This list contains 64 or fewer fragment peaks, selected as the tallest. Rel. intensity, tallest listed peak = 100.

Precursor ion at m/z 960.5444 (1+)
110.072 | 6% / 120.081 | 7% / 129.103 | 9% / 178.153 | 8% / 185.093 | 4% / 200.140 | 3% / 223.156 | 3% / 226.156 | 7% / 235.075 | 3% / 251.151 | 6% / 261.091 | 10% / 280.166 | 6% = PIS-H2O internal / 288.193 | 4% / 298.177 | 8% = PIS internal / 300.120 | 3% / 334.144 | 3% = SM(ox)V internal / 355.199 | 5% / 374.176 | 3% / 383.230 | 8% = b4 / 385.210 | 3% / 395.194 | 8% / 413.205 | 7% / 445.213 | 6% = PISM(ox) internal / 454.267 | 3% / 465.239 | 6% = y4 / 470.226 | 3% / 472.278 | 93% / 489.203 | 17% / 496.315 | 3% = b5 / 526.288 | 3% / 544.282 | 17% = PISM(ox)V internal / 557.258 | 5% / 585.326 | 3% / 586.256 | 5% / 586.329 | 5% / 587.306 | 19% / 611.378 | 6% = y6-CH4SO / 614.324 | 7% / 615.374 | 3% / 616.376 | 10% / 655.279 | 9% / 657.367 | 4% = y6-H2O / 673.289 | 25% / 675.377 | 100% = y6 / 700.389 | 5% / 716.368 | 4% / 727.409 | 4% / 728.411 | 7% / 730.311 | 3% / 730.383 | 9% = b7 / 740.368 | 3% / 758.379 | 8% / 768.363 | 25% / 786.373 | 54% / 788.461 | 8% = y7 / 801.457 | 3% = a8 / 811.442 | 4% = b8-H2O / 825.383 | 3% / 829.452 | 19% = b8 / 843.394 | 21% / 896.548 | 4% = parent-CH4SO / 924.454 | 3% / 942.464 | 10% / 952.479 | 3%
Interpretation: TAIPISM(ox)VL (firm)
Mods: oxidation on M7
Monoisotopic mass: 959.5362 Da
Mass error: +1.0 ppm
Explained intensity: 32%
Cleavages seen: 6 of 8
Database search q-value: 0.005
Precursor neutral mass: 959.537 Da
Stretches of unproven order: T1-A2, S6-M7

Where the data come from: Derived from Homo sapiens. Immunopeptidomics of the human ECN90 beta-cell line, resting or exposed to interferon-alpha, to see how the cytokine changes the HLA class I peptide repertoire. Only interferon-alpha-treated runs are present in this subset, with biological replicates split into odd and even HPLC fractions. Sample details: strain: ECN90 beta-cell line; material: pancreatic beta cells; treatment: interferon-alpha; fraction: even HPLC fractions pool. Enzyme field: none; sample not digested. The peptides were measured on Q Exactive HF.